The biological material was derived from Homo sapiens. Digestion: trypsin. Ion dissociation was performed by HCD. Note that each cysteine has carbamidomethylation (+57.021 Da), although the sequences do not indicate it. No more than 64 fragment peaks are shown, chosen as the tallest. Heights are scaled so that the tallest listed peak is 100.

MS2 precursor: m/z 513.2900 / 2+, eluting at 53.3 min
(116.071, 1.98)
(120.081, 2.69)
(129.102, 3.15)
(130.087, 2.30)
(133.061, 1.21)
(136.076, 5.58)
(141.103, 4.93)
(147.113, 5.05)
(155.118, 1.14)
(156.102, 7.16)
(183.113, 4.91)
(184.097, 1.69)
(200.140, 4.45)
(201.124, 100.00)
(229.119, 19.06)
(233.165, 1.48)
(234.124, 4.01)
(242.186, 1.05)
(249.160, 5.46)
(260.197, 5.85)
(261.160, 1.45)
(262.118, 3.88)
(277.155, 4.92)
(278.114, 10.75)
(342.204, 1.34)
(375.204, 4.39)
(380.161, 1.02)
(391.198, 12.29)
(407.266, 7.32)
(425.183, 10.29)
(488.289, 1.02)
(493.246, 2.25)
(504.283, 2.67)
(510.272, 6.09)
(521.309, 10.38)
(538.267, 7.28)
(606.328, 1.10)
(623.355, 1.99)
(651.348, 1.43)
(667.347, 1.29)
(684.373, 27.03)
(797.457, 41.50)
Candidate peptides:
1) N(deam)ILYNFLK [99%]
Elemental formula: C50H76N10O13
Error: +6.0 ppm
Share of listed intensity explained: 87%
Organism: Homo sapiens
Observed mass: 1024.565 Da
Peak identities:
120.081,imm(F)
129.102,y1-H2O+
130.087,y1-NH3+
136.076,imm(Y)
147.113,y1+
201.124,a2+
229.119,b2+
234.124,internal NF-CO
242.186,y2-H2O+
249.160,internal LY-CO
260.197,y2+
261.160,y4++
262.118,internal NF
277.155,internal LY
278.114,internal YN
342.204,b3+
375.204,internal NFL
391.198,internal LYN
407.266,y3+
425.183,internal YNF
504.283,precursor-H2O++
521.309,y4+
538.267,internal LYNF
667.347,y5-NH3+
684.373,y5+
797.457,y6+